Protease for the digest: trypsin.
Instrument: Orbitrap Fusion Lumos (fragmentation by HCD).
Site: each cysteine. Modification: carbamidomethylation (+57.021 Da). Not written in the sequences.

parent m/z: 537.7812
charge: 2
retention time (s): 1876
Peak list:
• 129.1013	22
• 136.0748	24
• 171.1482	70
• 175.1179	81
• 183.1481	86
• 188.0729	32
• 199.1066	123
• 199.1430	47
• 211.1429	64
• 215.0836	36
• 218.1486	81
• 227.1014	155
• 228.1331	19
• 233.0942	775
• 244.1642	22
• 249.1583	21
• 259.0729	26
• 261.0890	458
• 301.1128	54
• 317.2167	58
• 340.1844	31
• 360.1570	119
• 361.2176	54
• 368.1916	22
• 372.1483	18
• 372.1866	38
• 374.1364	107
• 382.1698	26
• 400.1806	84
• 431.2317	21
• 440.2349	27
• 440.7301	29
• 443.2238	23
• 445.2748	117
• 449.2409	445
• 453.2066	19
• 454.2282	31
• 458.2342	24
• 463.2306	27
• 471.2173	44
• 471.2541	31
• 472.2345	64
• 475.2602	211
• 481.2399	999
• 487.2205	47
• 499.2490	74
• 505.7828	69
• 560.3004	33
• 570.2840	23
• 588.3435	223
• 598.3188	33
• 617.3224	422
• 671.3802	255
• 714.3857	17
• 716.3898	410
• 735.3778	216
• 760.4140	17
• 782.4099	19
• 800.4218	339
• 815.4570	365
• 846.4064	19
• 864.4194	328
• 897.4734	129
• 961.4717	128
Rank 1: LPEM(ox)INSVR, probability 0.99
Modified residues: oxidation on M4 | Chemical formula: C45H79N13O15S | Calculated monoisotopic mass: 1073.5539 Da | Explained intensity: 49% | Measured neutral mass: 1073.548 Da
Annotated peaks: 481.2399 -> y8++ | 449.2409 -> y8-CH4SO++ | 800.4218 -> y7-CH4SO | 864.4194 -> y7 | 671.3802 -> y6-CH4SO | 588.3435 -> y5 | 735.3778 -> y6 | 475.2602 -> y4 | 897.4734 -> y8-CH4SO | 961.4717 -> y8 | 374.1364 -> internal-PEM(ox) | 183.1481 -> a2 | 175.1179 -> y1 | 505.7828 -> precursor-CH4SO++ | 211.1429 -> b2 | 472.2345 -> y8-H2O++ | 361.2176 -> y3 | 487.2205 -> b4 | 340.1844 -> b3 | 458.2342 -> y4-NH3 | 368.1916 -> y6++ | 846.4064 -> y7-H2O